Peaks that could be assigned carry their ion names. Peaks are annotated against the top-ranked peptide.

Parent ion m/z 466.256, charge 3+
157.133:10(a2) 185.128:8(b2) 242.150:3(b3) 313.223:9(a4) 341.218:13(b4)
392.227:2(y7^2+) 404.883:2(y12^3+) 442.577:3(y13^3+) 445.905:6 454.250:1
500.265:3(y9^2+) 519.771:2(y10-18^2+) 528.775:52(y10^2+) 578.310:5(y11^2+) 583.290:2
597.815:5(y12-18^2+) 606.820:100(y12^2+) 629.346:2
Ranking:
1) ALGVGTDLAHSSIR: 90%
Modified residues: none
Molecular formula: C59H101N19O20
Explained intensity: 95%
Bonds covered: 6 of 13
Neutral mass: 1395.746 Da
Stretches of unproven order: T6-D7, L8-R14

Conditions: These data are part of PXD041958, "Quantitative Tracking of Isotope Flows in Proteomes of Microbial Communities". Chemoautotrophic acid mine drainage biofilms grown in laboratory bioreactors with (15NH4)2SO4 as nitrogen source; whole-cell protein extract digested and analysed by LC-MS/MS on an LTQ Orbitrap Velos with Orbitrap MS2. Experimental condition: organism: acid mine drainage microbial community; material: biofilm; time: time point 0; setting: laboratory bioreactor, 40 °C, aerobic. The proteins were cleaved with trypsin. Which instrument and fragmentation? LTQ Orbitrap Velos and CID.